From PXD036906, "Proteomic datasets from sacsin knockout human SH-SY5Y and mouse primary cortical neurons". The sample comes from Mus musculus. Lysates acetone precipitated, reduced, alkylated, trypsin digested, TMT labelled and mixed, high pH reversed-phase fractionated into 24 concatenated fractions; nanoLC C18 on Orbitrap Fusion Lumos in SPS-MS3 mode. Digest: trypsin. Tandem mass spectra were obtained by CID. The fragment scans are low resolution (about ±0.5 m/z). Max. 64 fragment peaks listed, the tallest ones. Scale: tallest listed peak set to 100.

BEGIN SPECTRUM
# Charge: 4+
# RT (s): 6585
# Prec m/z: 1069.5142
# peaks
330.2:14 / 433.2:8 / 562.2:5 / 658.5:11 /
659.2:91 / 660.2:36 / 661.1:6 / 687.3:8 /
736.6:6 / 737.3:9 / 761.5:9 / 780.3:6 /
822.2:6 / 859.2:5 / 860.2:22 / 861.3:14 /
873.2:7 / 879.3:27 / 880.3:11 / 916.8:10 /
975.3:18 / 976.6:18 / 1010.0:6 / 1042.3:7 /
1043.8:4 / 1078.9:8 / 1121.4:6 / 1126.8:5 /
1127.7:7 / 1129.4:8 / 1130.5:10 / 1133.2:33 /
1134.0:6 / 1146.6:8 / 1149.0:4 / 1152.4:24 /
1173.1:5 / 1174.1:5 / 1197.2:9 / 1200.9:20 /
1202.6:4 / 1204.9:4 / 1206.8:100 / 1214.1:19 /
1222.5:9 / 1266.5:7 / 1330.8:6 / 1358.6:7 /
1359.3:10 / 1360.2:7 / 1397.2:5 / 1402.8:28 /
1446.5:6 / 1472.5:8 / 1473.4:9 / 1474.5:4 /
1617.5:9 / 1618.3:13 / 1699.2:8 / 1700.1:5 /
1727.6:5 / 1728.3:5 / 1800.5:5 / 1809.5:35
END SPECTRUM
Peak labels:
y_4++: 330.2
y_2+: 433.2
y_3+: 562.2
y_4+: 659.2
y_4+ 13C: 660.2
b_5+: 761.5
y_5+: 822.2
b_6+: 860.2
b_6+ 13C: 861.3
y_6+: 879.3
y_6+ 13C: 880.3
b_16++ or y_14++: 916.8
b_7+: 975.3
y_7+: 1042.3
b_19++: 1129.4
b_20++: 1173.1
b_21++ or y_19++: 1222.5
y_22++: 1358.6
b_12+: 1472.5
b_12+ 13C: 1473.4
b_28++: 1617.5
Call: (+229.16)-FVEGVVDPEDGVSGTDFDYSVSNFVDNLYGYPEGK(+229.16) - fairly confident, 90%
Chemical formula: C188[13C]8H282N40[15N]2O65
Precursor mass error: +0.4 ppm
Bonds covered: 13 of 34
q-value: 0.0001
Measured neutral mass: 4274.028 Da
Residues whose order the peaks leave open: F1-V5, P8-V12, G14-Y19, V21-L28, G34-K35